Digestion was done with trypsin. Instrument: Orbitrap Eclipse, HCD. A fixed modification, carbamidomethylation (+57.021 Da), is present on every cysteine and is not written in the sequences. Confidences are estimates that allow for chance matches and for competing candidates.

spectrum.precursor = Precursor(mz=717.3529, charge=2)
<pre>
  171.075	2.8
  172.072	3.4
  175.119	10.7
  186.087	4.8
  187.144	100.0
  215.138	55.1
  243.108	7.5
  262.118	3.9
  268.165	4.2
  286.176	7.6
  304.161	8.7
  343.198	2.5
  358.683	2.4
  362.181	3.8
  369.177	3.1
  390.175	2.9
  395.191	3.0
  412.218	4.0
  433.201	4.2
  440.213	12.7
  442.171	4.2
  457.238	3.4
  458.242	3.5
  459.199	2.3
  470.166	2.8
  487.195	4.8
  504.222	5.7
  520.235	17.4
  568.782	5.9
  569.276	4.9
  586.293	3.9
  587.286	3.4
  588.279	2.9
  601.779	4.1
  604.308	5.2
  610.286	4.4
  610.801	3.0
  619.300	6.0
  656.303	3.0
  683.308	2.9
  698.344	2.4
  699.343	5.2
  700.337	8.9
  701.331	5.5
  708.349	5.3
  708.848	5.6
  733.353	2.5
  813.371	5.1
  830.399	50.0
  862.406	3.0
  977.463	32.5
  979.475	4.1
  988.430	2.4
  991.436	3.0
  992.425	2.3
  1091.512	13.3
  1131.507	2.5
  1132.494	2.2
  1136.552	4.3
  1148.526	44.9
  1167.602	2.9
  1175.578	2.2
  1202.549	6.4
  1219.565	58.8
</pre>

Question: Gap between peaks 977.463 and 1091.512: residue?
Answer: Taking the difference yields 114.049, in agreement with asparagine (N), residue mass 114.043.

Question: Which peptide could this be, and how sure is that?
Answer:
- TLAGNFNPVSEER: very strong

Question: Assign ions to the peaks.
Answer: 175.119 -> y1 +R; 304.161 -> y2 +E; 433.201 -> y3 +E; 520.235 -> y4 +S; 619.300 -> y5 +V; 358.683 -> y6(2+) +P; 830.399 -> y7 +N; 977.463 -> y8 +F; 1091.512 -> y9 +N; 1148.526 -> y10 +G; 1219.565 -> y11 +A; 610.286 -> y11(2+); 215.138 -> b2 +TL; 286.176 -> b3 +A; 343.198 -> b4 +G; 457.238 -> b5 +N; 604.308 -> b6 +F; 698.344 -> y6-H2O; 813.371 -> y7-NH3; 1131.507 -> y10-NH3; 1202.549 -> y11-NH3; 601.779 -> y11-NH3(2+); 268.165 -> b3-H2O; 440.213 -> b5-NH3; 586.293 -> b6-H2O; 587.286 -> b6-NH3; 700.337 -> b7-H2O; 701.331 -> b7-NH3; 187.144 -> a2; 708.349 -> precursor-H2O(2+); 708.848 -> precursor-NH3(2+); 172.072 -> internal-GN; 243.108 -> internal-AGN; 262.118 -> internal-NF; 390.175 -> internal-AGNF; 458.242 -> internal-FNPV

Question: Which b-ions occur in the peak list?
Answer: b2, b3, b4, b5 and b6.

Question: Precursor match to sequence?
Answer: The deviation from the calculated m/z of 717.3546 is -2.4 ppm.

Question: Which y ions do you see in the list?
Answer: y1, y2, y3, y4, y5, y6, y7, y8, y9, y10 and y11.